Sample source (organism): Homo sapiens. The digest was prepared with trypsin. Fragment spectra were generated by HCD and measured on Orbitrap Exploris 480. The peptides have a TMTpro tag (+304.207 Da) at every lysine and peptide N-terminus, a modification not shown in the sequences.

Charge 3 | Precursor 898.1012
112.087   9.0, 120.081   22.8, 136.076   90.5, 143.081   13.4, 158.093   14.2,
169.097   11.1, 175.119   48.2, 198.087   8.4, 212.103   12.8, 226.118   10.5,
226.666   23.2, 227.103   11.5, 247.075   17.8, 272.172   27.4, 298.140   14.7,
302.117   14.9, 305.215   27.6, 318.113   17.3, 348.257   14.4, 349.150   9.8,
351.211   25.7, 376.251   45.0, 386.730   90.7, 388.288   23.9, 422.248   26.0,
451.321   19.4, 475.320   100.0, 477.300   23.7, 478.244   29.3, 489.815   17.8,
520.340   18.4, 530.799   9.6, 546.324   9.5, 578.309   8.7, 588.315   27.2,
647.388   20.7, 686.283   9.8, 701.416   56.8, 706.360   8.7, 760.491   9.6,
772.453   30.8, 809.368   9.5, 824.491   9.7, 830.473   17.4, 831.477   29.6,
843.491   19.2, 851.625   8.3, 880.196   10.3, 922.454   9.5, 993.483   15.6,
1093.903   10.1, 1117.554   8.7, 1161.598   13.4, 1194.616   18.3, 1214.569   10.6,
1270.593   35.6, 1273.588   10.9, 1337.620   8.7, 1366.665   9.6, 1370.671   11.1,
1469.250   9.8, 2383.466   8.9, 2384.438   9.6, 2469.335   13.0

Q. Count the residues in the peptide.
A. The peptide has 23 residues.

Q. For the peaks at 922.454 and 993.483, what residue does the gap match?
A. The residue matching the gap of 71.029 is alanine (A), residue mass 71.037.

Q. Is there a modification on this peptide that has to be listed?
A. No.

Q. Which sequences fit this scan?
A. AVPEAAAMDYVGGYALCLDMTAR
Certainty: confident, 99%

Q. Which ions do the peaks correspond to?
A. y1 (175.119), y4 (478.244), y6 (706.360), y7 (809.368), y8 (922.454), y9 (993.483), y12 (1270.593), b1 (376.251), b2 (475.320), b4 (701.416), b5 (772.453), b6 (843.491), y1-17 (158.093), a1 (348.257), internal PEA (298.140), internal AMD (318.113), internal GGYA (349.150), imm R-17 (112.087), imm Y (136.076), cleaved tag (305.215)

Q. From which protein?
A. Oxaloacetate tautomerase FAHD1, mitochondrial (FAHD1, Q6P587), residues 81 to 103.